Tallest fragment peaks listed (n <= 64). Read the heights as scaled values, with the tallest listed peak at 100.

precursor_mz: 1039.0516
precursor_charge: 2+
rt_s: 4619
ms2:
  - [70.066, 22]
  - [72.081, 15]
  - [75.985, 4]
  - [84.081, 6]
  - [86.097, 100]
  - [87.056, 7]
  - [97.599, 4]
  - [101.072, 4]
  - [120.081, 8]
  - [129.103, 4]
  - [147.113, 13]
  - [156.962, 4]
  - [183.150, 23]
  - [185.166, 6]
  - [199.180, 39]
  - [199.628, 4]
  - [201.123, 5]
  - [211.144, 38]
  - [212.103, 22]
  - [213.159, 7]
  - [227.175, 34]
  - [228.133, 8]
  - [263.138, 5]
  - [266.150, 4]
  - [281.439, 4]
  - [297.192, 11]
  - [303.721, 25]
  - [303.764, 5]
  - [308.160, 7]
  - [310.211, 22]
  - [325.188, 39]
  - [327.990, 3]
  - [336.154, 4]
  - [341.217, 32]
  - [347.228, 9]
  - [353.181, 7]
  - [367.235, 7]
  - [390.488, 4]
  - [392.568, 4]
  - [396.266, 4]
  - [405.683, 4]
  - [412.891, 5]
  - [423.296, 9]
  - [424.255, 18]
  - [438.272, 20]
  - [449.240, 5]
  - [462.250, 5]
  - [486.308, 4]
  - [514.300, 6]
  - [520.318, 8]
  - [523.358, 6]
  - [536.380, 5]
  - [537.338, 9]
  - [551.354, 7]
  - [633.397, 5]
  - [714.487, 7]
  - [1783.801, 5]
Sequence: LINPLVGFFTGGGNDLDSLK, probability 75%
Observed mass: 2076.089 Da
Assigned peaks: 70.066 = imm. P, 72.081 = imm. V, 84.081 = imm. K-NH3, 86.097 = imm. L/I, 87.056 = imm. N, 120.081 = imm. F, 129.103 = y(1)-H2O+, 147.113 = y(1)+, 183.150 = int(PL-CO), 185.166 = int(LV-CO), 199.180 = a(2)+, 201.123 = int(SL), 211.144 = int(PL), 212.103 = int(NP), 213.159 = int(LV), 227.175 = b(2)+, 228.133 = int(IN), 310.211 = int(PLV), 325.188 = int(INP), 341.217 = b(3)+, 347.228 = y(3)+, 367.235 = int(PLVG), 424.255 = int(NPLV), 438.272 = b(4)+, 514.300 = int(PLVGF), 523.358 = a(5)+, 551.354 = b(5)+, 633.397 = b(6)-NH3+

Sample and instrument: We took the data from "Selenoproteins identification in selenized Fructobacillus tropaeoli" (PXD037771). Organism(s): Fructobacillus tropaeoli. Sample conditions: strain: CRL 2034; material: cell-free extract; medium: MRSf; time: 24 h growth; extract: size-exclusion chromatography selenium peak fraction, trypsin digest. Protease used: trypsin. The spectra come from Q Exactive HF, and fragmentation was by HCD.